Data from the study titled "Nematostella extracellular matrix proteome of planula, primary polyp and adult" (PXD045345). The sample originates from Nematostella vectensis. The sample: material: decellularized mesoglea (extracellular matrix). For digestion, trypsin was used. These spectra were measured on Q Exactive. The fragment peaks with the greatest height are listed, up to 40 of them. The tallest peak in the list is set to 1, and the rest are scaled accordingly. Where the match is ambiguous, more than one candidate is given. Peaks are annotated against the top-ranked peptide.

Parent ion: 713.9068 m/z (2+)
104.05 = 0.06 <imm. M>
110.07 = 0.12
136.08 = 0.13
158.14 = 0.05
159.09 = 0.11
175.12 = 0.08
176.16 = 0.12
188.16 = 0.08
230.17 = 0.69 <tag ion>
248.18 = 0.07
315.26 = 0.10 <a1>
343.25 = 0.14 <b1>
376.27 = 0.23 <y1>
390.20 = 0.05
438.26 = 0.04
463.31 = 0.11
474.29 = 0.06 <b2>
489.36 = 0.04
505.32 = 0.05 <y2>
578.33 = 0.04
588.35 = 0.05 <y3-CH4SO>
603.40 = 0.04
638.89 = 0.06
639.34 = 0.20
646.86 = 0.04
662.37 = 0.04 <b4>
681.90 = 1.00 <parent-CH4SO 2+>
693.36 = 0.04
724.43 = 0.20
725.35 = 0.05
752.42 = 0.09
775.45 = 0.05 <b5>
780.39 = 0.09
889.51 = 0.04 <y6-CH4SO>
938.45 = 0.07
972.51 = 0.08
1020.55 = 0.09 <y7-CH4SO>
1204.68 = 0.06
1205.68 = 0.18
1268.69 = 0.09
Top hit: [TMT6plex]-IMTSLM[Oxidation]EK[TMT6plex]
Confidence: probable, 90%
Protein match: Endothelin-converting enzyme 1 (NEMVEDRAFT_v1g172129, A7SMH5); Position in protein: 180-187; Protein's organism: Nematostella vectensis; Precursor neutral mass: 1425.799 Da; Order not shown by the fragments: T3-S4